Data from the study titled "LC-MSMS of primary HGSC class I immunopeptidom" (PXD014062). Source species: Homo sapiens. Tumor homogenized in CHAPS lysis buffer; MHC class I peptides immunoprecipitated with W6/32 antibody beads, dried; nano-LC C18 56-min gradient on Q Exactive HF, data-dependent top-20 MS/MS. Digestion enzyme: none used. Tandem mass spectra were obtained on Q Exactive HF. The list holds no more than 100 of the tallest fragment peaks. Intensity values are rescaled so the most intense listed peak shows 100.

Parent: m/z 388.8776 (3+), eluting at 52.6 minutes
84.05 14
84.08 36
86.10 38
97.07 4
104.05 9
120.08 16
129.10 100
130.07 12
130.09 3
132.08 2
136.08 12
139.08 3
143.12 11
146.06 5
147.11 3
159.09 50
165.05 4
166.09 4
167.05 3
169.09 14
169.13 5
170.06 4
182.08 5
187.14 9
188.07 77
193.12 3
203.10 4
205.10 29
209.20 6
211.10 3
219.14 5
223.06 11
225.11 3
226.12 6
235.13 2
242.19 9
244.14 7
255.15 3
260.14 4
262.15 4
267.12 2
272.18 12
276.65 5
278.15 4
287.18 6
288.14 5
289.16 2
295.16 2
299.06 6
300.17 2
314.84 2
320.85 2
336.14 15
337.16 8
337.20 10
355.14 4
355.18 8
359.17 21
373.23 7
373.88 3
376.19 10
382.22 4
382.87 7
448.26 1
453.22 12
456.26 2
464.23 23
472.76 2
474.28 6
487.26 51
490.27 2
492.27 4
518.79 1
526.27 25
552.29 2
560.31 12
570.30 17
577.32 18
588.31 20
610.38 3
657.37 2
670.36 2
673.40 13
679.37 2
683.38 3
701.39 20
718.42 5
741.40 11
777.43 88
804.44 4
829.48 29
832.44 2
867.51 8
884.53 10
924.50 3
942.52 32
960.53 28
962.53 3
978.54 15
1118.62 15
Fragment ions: 205.10 = y1 | 336.14 = y2 | 464.23 = y3 | 577.32 = y4 | 289.16 = y4++ | 244.14 = b2 | 359.17 = b3 | 487.26 = b4 | 588.31 = b5 | 701.39 = b6 | 829.48 = b7 | 960.53 = b8 | 235.13 = b4-H2O++ | 570.30 = b5-H2O | 683.38 = b6-H2O | 942.52 = b8-H2O | 560.31 = a5 | 673.40 = a6 | 382.87 = parent-H2O+++ | 373.23 = int IKM | 474.28 = int TIKM | 84.08 = imm. K-NH3 | 86.10 = imm. L/I | 104.05 = imm. M | 159.09 = imm. W
Suggested sequence: SRDKTIKMW, confident
Modified residues: none; Theoretical neutral mass: 1163.6121 Da; Precursor error: -1.0 ppm; Matched intensity: 42%; Bonds covered: 7 of 8; Protein: Platelet-activating factor acetylhydrolase IB subunit beta (PAFAH1B1, P43034); Taxon: Homo sapiens; Observed mass: 1163.611 Da; Order not shown by the fragments: S1-R2